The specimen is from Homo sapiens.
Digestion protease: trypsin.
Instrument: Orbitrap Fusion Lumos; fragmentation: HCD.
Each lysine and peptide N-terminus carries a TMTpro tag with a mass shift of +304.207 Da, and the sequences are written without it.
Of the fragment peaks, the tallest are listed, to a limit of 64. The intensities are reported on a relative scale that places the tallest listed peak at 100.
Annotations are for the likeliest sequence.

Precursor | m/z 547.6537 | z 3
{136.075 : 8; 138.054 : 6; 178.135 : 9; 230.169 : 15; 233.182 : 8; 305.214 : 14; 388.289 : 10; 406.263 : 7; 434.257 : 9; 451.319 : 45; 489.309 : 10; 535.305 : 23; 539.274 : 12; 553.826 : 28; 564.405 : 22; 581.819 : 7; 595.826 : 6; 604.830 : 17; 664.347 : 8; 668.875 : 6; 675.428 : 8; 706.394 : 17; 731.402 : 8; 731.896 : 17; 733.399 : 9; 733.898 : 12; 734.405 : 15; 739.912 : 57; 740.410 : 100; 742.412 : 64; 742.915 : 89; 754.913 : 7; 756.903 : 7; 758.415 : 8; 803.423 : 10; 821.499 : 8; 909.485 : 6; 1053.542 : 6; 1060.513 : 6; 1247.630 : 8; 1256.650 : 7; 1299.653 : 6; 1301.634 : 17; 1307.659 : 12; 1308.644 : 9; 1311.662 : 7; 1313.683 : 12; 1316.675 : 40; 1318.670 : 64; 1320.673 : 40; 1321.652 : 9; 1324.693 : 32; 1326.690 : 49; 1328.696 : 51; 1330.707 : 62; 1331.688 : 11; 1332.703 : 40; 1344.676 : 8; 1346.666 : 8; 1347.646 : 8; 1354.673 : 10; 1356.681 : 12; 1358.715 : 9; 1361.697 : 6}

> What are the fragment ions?
451.32 y1
553.83 y6++
535.31 b2
564.41 y2
305.21 whole tag
539.27 b6++
803.42 b4-NH3
489.31 y5++
675.43 y3-NH3
821.50 y4
664.35 b3
406.26 b1
595.83 b7++
1060.51 b6-NH3

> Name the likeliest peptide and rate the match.
TEEREQIK (prob. 0.85) or none of these (prob. 0.15)